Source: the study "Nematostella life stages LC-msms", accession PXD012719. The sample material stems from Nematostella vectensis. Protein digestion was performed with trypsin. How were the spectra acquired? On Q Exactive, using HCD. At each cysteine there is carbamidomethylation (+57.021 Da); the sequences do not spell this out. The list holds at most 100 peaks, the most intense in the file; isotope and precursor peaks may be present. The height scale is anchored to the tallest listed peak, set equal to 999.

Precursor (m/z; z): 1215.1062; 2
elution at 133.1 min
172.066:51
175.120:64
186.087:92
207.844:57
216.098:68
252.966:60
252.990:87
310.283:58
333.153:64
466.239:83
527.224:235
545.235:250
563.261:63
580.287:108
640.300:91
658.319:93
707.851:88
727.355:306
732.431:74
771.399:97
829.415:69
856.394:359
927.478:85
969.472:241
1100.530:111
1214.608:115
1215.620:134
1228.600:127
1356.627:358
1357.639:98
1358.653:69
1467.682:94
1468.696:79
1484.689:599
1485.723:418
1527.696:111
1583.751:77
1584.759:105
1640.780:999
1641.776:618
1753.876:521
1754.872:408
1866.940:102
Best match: EFANTLLGVQQQMLEFNQYR - strong, 90%
Modifications: none | Error: +5.5 ppm | Explained intensity: 80% | Bonds covered: 14 of 19 | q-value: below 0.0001 | From protein: Spectrin beta chain (NEMVEDRAFT_v1g165235, A7S1C0) | Species: Nematostella vectensis | Measured neutral mass: 2428.198 Da
Peak labels: {"175.12": "y1", "466.24": "y3", "580.29": "y4", "727.36": "y5", "856.39": "y6", "969.47": "y7", "1100.53": "y8", "1228.60": "y9", "1356.63": "y10", "1484.69": "y11", "1583.75": "y12", "1640.78": "y13", "1753.88": "y14", "1866.94": "y15", "563.26": "y4-NH3", "1467.68": "y11-NH3", "545.24": "b5-H2O", "658.32": "b6-H2O", "771.40": "b7-H2O", "829.42": "b8-NH3", "927.48": "b9-H2O", "186.09": "internal AN", "216.10": "internal NT", "333.15": "internal FAN", "1357.64": "y10 iso1", "1358.65": "y10 iso2", "1468.70": "y11-NH3 iso1", "1584.76": "y12 iso1", "1641.78": "y13 iso1", "1754.87": "y14 iso1"}